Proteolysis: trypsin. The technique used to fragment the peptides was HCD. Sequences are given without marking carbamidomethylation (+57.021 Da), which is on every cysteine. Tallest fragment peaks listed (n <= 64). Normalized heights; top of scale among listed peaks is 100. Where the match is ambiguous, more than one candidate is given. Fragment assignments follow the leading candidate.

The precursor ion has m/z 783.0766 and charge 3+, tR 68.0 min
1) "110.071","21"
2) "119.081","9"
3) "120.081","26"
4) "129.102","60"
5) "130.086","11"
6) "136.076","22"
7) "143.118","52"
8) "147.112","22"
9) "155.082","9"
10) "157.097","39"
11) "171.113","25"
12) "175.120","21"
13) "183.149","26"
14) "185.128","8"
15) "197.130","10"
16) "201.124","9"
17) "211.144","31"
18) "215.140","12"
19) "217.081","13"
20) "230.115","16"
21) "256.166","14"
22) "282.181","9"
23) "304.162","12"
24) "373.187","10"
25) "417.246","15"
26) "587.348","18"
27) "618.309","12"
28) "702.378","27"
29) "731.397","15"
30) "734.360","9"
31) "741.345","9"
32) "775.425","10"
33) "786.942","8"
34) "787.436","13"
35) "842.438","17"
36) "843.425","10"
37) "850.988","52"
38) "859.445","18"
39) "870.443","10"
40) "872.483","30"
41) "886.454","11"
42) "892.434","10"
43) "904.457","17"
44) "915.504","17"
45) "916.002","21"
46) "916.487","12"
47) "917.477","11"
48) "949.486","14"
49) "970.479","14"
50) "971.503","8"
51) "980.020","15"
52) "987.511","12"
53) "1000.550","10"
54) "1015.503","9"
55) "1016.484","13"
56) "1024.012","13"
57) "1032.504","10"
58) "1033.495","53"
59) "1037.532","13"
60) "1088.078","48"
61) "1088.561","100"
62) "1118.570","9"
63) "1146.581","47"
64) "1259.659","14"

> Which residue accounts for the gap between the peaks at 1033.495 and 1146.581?
The two peaks differ by 113.086; this matches leucine or isoleucine (L/I), residue mass 113.084.

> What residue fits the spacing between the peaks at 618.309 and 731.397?
Between the peaks lies a gap of 113.088, matching leucine or isoleucine (L/I), for which the residue mass is 113.084.

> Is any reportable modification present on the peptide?
No, there is none to report.

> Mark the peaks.
147.112 -> y1 +K | 618.309 -> y5 | 731.397 -> y6 +L | 859.445 -> y7 +Q | 987.511 -> y8 +Q | 1088.561 -> y9 +T | 775.425 -> b6 | 904.457 -> b7 +E | 1033.495 -> b8 +E | 1146.581 -> b9 +L | 1259.659 -> b10 +I | 129.102 -> y1-H2O | 130.086 -> y1-NH3 | 842.438 -> y7-NH3 | 970.479 -> y8-NH3 | 892.434 -> y15-H2O^2 | 949.486 -> y16-NH3^2 | 886.454 -> b7-H2O | 1015.503 -> b8-H2O | 1016.484 -> b8-NH3 | 136.076 -> imm Y

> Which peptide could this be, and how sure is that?
LRYLNDEELITQQLNDLEK
Match probability: 0.99

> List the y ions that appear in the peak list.
y1, y5, y6, y7, y8 and y9.

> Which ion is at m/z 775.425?
m/z 775.425 = b6; the first 6 residues (LRYLND), charge 1+.